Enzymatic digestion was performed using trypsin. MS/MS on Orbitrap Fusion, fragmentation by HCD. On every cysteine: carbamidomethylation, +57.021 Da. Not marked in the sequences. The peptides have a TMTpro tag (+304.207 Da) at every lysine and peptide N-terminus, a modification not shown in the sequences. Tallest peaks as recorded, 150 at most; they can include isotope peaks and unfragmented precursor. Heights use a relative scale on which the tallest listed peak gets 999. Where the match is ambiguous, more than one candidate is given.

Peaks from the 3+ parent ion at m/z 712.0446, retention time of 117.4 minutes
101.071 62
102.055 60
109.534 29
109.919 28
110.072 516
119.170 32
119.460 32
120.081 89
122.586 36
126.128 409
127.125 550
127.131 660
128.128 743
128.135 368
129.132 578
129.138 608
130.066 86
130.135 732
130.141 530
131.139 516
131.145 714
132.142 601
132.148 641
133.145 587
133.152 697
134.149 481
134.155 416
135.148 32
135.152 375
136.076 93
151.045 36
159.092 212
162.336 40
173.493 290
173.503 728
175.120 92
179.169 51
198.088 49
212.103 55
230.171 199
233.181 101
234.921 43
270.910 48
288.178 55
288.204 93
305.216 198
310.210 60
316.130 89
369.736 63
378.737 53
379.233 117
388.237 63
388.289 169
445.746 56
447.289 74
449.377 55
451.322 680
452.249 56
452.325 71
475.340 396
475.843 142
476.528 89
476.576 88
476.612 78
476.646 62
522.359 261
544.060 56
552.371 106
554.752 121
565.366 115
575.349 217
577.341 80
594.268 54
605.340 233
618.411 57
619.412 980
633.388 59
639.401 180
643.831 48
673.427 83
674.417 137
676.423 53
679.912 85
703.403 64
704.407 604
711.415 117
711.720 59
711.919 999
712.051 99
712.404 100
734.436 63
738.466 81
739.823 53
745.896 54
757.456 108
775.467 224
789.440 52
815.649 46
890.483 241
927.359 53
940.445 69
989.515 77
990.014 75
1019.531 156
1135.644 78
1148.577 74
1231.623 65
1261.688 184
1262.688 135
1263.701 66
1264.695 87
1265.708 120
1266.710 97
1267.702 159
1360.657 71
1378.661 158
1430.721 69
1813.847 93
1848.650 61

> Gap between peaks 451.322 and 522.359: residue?
gap=71.037; residue=alanine (A); residue mass=71.037

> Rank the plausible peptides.
GGWVWEETEHPAK
Conf.: very strong

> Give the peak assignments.
451.322: y1, 522.359: y2, 619.412: y3, 310.210: y3^2+, 378.737: y4^2+, 1430.721: y9, 605.340: b3, 704.407: b4, 890.483: b5, 1019.531: b6, 1148.577: b7, 1378.661: b9, 738.466: y4-H2O, 1231.623: b8-H2O, 1360.657: b9-H2O, 577.341: a3, 712.051: precursor^3+, 102.055: E immonium, 110.072: H immonium, 159.092: W immonium, 305.216: intact tag, 126.128: tag reporter, 127.125: tag reporter, 127.131: tag reporter, 128.128: tag reporter, 128.135: tag reporter, 129.132: tag reporter, 129.138: tag reporter, 130.135: tag reporter, 130.141: tag reporter, 131.139: tag reporter, 131.145: tag reporter, 132.142: tag reporter, 132.148: tag reporter, 133.145: tag reporter, 133.152: tag reporter, 134.149: tag reporter, 134.155: tag reporter, 135.148: tag reporter, 135.152: tag reporter, 452.325: y1 M+1

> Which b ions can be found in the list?
b3, b4, b5, b6, b7 and b9.

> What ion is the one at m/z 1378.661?
The ion b9 accounts for m/z 1378.661: the first 9 residues (GGWVWEETE), charge 1+.

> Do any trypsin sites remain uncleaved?
No missed sites.